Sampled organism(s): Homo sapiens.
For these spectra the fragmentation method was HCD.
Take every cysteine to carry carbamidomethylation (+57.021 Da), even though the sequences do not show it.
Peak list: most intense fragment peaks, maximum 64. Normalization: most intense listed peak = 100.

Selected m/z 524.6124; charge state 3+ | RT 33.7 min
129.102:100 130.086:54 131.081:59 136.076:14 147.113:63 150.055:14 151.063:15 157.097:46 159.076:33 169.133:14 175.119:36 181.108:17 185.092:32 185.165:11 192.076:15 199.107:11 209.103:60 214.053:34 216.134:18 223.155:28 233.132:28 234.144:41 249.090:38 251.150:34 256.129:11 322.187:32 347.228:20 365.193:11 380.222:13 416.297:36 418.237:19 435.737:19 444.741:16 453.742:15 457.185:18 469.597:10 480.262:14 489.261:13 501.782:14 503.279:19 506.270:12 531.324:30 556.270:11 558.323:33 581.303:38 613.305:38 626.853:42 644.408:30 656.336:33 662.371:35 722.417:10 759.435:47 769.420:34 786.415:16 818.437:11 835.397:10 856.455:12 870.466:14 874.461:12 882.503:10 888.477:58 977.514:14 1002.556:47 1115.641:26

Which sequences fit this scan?
1) TM[Oxidation]AHLLAAREDLSK (prob. 99%)

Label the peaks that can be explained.
m/z 129.10: y1-H2O
m/z 130.09: y1-NH3
m/z 147.11: y1
m/z 185.09: b2-CH4SO
m/z 216.13: y2-H2O
m/z 234.14: y2
m/z 249.09: b2
m/z 256.13: b3-CH4SO
m/z 322.19: internal AHL
m/z 347.23: y3
m/z 418.24: y11 3+
m/z 457.19: b4
m/z 501.78: y9 2+
m/z 503.28: p-CH4SO 3+
m/z 506.27: b5-CH4SO
m/z 558.32: y10 2+
m/z 613.31: b11 2+
m/z 626.85: y11 2+
m/z 662.37: y12 2+
m/z 786.42: p 2+
m/z 818.44: y7
m/z 1002.56: y9
m/z 1115.64: y10